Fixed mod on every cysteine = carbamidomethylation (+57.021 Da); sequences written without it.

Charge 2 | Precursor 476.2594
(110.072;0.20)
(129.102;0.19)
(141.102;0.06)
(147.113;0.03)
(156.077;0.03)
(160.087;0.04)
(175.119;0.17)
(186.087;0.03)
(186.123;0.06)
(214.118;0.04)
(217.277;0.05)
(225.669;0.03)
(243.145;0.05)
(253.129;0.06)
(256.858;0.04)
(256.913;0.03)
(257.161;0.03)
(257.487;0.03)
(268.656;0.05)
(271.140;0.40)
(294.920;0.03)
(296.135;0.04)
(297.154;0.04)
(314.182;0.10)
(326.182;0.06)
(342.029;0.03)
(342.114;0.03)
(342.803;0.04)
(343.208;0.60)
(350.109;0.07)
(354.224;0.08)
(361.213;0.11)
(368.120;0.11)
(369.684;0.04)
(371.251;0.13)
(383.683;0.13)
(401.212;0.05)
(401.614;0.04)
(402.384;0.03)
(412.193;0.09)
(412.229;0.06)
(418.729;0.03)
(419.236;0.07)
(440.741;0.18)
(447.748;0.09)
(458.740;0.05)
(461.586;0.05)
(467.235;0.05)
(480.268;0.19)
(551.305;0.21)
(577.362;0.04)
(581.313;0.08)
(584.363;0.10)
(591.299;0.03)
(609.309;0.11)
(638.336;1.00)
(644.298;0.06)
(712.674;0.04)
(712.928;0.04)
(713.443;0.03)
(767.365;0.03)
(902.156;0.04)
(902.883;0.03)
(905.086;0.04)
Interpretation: AK(gg)SAHPAR
Match probability: 99%
Molecular formula: C39H66N16O12; Monoisotopic mass: 950.5046 Da; Precursor error: -0.4 ppm; Explained intensity: 50%; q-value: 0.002; Protein: H/ACA ribonucleoprotein complex subunit NOP10 (A0A0F7SYB5); Protein positions: 27-34; Taxon: Phaffia rhodozyma; Residues the ladder does not order: P6-A7
Fragment annotation:
(110.072;0.20) [immonium H]
(129.102;0.19) [?]
(141.102;0.06) [?]
(147.113;0.03) [?]
(156.077;0.03) [?]
(160.087;0.04) [?]
(175.119;0.17) [y1]
(186.087;0.03) [?]
(186.123;0.06) [?]
(214.118;0.04) [?]
(217.277;0.05) [?]
(225.669;0.03) [?]
(243.145;0.05) [?]
(253.129;0.06) [?]
(256.858;0.04) [?]
(256.913;0.03) [?]
(257.161;0.03) [?]
(257.487;0.03) [?]
(268.656;0.05) [?]
(271.140;0.40) [?]
(294.920;0.03) [?]
(296.135;0.04) [internal SAH]
(297.154;0.04) [b2-NH3]
(314.182;0.10) [b2]
(326.182;0.06) [y3-NH3]
(342.029;0.03) [?]
(342.114;0.03) [?]
(342.803;0.04) [?]
(343.208;0.60) [y3]
(350.109;0.07) [?]
(354.224;0.08) [?]
(361.213;0.11) [?]
(368.120;0.11) [?]
(369.684;0.04) [?]
(371.251;0.13) [?]
(383.683;0.13) [?]
(401.212;0.05) [b3]
(401.614;0.04) [?]
(402.384;0.03) [?]
(412.193;0.09) [?]
(412.229;0.06) [?]
(418.729;0.03) [?]
(419.236;0.07) [?]
(440.741;0.18) [y7++]
(447.748;0.09) [?]
(458.740;0.05) [?]
(461.586;0.05) [?]
(467.235;0.05) [?]
(480.268;0.19) [y4]
(551.305;0.21) [y5]
(577.362;0.04) [?]
(581.313;0.08) [a5]
(584.363;0.10) [?]
(591.299;0.03) [b5-H2O]
(609.309;0.11) [b5]
(638.336;1.00) [y6]
(644.298;0.06) [?]
(712.674;0.04) [?]
(712.928;0.04) [?]
(713.443;0.03) [?]
(767.365;0.03) [?]
(902.156;0.04) [?]
(902.883;0.03) [?]
(905.086;0.04) [?]

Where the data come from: Species of origin: Phaffia rhodozyma. Experimental condition: strain: CBS 6938; genotype: wild type; material: cells; time: 12 h culture; extract: K-ε-GG ubiquitin remnant peptide enrichment. Peptides were produced with trypsin as the protease. Fragmentation by HCD; spectra measured on Q Exactive HF-X.